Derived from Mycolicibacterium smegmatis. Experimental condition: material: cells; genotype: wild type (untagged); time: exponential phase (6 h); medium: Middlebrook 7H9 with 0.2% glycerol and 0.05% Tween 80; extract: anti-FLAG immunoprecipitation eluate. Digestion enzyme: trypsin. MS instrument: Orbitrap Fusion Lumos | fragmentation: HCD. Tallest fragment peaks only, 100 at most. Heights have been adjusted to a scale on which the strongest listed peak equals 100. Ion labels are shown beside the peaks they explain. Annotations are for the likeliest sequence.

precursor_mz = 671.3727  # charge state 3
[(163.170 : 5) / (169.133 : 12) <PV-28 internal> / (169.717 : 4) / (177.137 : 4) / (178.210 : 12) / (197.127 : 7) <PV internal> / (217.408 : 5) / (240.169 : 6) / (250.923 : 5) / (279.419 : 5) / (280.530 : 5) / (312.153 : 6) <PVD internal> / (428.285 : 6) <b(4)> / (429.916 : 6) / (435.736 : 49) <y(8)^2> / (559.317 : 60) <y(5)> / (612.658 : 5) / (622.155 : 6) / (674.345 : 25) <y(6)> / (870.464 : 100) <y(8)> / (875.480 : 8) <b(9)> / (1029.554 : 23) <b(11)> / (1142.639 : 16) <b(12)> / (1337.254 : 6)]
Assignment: KVTVSTTTGPGIPVDPSVTR, probable
PTMs: none | Theoretical neutral mass: 2011.0950 Da | Share of listed intensity explained: 81% | Bond coverage: 6 of 19 | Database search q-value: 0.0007 | Measured neutral mass: 2011.096 Da | Stretches of unproven order: K1-V4, S5-G9, P10-G11, P13-V14, P16-R20